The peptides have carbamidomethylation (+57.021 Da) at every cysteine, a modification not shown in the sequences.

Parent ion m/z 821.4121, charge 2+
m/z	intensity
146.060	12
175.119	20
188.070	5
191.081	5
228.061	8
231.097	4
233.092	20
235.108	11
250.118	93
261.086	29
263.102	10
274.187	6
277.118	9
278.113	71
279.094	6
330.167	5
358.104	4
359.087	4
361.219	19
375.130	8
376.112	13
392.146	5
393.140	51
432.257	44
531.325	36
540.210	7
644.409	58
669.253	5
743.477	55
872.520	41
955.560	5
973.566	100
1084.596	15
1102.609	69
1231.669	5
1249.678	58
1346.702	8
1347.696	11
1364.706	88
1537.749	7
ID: NYDFETEVLVASVR
Reliability: almost certain
Mods: none | Calculated monoisotopic mass: 1640.8046 Da | Precursor mass error: +3.1 ppm | Intensity explained: 93% | Bond coverage: 12 of 13 | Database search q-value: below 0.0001 | Protein's organism: Bdellovibrio bacteriovorus
Assigned peaks: {"y1": 175.119, "int. ET": 231.097, "int. DF-CO": 235.108, "a2": 250.118, "b2-NH3": 261.086, "int. DF": 263.102, "y2": 274.187, "int. FE": 277.118, "b2": 278.113, "int. TEV": 330.167, "y3": 361.219, "b3-H2O": 375.130, "b3-NH3": 376.112, "int. DFE": 392.146, "b3": 393.140, "y4": 432.257, "y5": 531.325, "b4": 540.210, "y6": 644.409, "b5": 669.253, "y7": 743.477, "y8": 872.520, "y9-H2O": 955.560, "y9": 973.566, "y10-H2O": 1084.596, "y10": 1102.609, "y11-H2O": 1231.669, "y11": 1249.678, "y12-H2O": 1346.702, "y12-H2O M+1": 1347.696, "y12": 1364.706}

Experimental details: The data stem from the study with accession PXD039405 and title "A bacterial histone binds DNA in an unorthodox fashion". The sample: organism: Bdellovibrio bacteriovorus; material: cells; extract: whole cell extract; method: Q Exactive, HCD, 120 min gradient. Proteolysis: trypsin. Method used for fragmentation: HCD.